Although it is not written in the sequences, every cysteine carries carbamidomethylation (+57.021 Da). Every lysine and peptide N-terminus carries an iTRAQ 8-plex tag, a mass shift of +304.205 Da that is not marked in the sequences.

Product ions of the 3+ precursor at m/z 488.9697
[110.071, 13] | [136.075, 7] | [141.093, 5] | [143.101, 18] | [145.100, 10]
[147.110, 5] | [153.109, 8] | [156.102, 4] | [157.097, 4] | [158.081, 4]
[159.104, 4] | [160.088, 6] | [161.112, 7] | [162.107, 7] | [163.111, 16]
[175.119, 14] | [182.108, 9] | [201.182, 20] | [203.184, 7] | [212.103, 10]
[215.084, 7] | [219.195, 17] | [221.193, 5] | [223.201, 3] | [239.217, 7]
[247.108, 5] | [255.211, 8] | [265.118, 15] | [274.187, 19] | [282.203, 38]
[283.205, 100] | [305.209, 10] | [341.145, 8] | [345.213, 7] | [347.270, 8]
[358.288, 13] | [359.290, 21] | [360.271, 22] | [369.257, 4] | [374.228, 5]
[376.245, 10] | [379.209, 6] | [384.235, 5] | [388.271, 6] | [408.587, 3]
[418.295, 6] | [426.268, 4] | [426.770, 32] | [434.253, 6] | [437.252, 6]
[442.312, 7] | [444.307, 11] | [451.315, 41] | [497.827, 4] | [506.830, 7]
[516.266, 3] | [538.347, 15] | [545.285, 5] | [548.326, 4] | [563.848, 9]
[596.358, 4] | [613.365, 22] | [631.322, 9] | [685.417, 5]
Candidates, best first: {"KDPLEVR": "90%"}
Precursor error: -3.3 ppm; Bond coverage: 4 of 6; Protein match: Aldehyde oxidase/xanthine dehydrogenase a/b hammerhead domain-containing protein (C7M84_013568, A0A423SVY7); Protein positions: 361-367; Residues whose order the peaks leave open: P3-E5
Peak identities: 426.770 = b2^2+ | 613.365 = y5 | 274.187 = y2 | 175.119 = y1 | 305.209 = tag ion | 596.358 = b5^2+ | 369.257 = b1^2+

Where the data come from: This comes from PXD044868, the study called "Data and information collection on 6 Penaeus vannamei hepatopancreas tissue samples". Species: Penaeus vannamei. Recorded for this sample: material: hepatopancreas; treatment: white spot syndrome virus infection; time: 12 h post infection. Enzyme: trypsin. Data were collected on Q Exactive HF.